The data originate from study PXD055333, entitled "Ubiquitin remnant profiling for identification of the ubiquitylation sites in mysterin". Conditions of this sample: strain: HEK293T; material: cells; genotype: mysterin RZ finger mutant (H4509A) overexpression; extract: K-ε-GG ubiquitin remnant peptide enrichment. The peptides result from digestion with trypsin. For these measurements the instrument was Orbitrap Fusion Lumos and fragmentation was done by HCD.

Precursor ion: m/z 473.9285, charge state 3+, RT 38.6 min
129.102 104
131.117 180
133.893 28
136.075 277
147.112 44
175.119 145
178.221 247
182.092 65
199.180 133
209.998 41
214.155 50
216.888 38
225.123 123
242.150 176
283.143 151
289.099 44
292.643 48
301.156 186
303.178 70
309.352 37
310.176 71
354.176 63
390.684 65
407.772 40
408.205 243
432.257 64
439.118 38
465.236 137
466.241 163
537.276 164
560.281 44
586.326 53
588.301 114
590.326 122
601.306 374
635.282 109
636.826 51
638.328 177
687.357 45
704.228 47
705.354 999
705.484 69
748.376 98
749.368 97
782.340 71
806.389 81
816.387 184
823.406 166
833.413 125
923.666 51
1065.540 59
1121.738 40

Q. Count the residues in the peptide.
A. It contains 11 residues.

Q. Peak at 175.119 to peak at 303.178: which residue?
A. The distance between the peaks is 128.059, which fits the residue mass of glutamine (Q), 128.059.

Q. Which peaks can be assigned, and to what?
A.
immonium Y 136.08
y1 175.12
a2 199.18
y2 303.18
y3 466.24
y4 537.28
y9-18(2+) 588.30
y5 638.33
y6-18 748.38
y7 823.41
y8 1065.54

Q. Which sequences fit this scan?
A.
1. ILQK(gg)GQTAYQR (very likely)

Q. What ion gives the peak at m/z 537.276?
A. The signal at m/z 537.276 corresponds to y4, namely the last 4 residues (AYQR), charge 1+.